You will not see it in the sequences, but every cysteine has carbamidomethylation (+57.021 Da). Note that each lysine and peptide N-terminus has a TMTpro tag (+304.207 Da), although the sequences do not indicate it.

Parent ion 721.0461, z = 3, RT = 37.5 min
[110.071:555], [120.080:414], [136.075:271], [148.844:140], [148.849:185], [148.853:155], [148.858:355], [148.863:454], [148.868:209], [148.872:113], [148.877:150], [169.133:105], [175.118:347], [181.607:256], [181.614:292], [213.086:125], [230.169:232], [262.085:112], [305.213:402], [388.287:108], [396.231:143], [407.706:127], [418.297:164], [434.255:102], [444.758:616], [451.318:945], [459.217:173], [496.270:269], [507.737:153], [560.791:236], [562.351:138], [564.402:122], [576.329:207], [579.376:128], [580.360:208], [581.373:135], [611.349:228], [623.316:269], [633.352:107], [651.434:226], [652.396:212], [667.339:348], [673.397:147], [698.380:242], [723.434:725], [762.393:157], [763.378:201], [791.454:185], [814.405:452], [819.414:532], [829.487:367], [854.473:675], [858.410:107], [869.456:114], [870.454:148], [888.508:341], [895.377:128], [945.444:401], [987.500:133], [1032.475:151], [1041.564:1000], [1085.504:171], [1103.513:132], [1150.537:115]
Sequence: LYAAMHEPDGVAGVSAIR (very high)
Chemical formula: C89[13C]7H154N24[15N]2O28S
Monoisotopic mass: 2160.1322 Da
Share of listed intensity explained: 32%
Protein: Serine/threonine-protein kinase ATR (ATR, Q13535)
Location: 1679-1696
Observed mass: 2160.116 Da
Order taken from the database: Y2-A3, P8-D9, G10-V11, A12-I17
Ions assigned: 1041.564 [y11]; 723.434 [b4]; 854.473 [b5]; 110.071 [immonium H]; 305.213 [intact tag]; 829.487 [y9]; 175.118 [y1]; 136.075 [immonium Y]; 496.270 [b6^2+]; 560.791 [b7^2+]; 652.396 [b3]; 418.297 [b1]; 673.397 [y7]

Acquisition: The sample was taken from Homo sapiens. Recorded for this sample: material: Merkel cell carcinoma cells. Digestion of the proteins employed trypsin. Instrument used: Orbitrap Eclipse. Fragmentation used: HCD.